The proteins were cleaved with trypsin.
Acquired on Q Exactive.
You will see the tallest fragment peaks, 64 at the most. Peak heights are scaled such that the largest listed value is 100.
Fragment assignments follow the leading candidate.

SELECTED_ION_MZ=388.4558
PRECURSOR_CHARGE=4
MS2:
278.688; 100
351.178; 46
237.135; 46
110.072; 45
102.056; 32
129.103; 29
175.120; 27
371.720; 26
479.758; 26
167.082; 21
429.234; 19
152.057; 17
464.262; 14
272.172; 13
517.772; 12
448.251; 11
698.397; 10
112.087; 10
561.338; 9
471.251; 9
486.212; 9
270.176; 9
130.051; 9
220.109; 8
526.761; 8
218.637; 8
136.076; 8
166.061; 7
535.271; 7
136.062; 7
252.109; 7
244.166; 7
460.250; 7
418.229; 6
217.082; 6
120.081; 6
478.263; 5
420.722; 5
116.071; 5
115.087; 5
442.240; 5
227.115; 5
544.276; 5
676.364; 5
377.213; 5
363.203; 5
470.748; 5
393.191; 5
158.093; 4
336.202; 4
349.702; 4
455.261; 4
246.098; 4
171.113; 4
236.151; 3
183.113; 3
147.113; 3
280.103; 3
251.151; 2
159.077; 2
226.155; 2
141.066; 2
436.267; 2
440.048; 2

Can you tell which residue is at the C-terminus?
R = arginine.

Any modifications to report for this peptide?
No.

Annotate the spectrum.
175.120 y1 +R, 272.172 y2 +P, 278.688 y4^2 +KR, 336.202 y5^2 +D, 371.720 y6^2 +A, 429.234 y7^2 +D, 479.758 y8^2 +T, 544.276 y9^2 +E, 237.135 b2 +VH, 351.178 b3 +N, 464.262 b4 +I, 158.093 y1-NH3, 270.176 y4-NH3^2, 363.203 y6-NH3^2, 420.722 y7-NH3^2, 470.748 y8-H2O^2, 535.271 y9-H2O^2, 436.267 a4, 217.082 internal TD, 252.109 internal HN, 102.056 Imm-E, 110.072 Imm-H, 112.087 Imm-R-NH3

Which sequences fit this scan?
1. VHNIETDADKRPR (confidence 99%)

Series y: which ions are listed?
y1, y2, y4, y5, y6, y7, y8 and y9.